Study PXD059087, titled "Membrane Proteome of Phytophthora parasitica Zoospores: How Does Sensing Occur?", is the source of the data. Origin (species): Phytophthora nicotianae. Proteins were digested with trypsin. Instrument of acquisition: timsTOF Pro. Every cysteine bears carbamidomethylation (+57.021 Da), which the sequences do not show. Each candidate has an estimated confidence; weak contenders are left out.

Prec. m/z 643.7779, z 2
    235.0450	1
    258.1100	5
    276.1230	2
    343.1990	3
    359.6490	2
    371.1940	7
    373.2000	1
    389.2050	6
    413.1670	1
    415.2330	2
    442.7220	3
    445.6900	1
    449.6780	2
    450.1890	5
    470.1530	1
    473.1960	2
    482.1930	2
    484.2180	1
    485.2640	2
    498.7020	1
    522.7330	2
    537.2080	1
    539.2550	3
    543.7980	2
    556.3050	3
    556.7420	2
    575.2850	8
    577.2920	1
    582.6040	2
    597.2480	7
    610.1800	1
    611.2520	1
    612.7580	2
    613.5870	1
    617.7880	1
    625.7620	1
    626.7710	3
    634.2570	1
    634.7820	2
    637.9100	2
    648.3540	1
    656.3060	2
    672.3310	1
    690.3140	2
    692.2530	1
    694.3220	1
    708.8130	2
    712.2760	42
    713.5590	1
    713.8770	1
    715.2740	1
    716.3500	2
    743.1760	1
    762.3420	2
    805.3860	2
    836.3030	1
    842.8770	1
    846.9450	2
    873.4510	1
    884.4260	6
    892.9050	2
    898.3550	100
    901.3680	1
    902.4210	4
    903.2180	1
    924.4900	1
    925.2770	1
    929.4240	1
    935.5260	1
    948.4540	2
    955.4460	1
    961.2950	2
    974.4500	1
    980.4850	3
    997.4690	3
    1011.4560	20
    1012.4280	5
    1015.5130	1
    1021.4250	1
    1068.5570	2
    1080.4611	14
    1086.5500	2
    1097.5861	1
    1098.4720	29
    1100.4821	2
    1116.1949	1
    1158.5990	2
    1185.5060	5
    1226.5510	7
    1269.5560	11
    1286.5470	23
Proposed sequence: TSSIWDDFCR (99%)
Mods: only the fixed ones
Monoisotopic mass: 1285.5397 Da
Mass error: +1.2 ppm
Intensity explained: 59%
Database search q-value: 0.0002
Order not shown by the fragments: D7-R10
Fragment annotation:
y4 597.25
y5 712.28
y6 898.36
y6^2+ 449.68
y8 1098.47
y9 1185.51
b3 276.12
b4 389.21
b5 575.29
b6 690.31
y8-H2O 1080.46
b3-H2O 258.11
b4-H2O 371.19
p 1286.55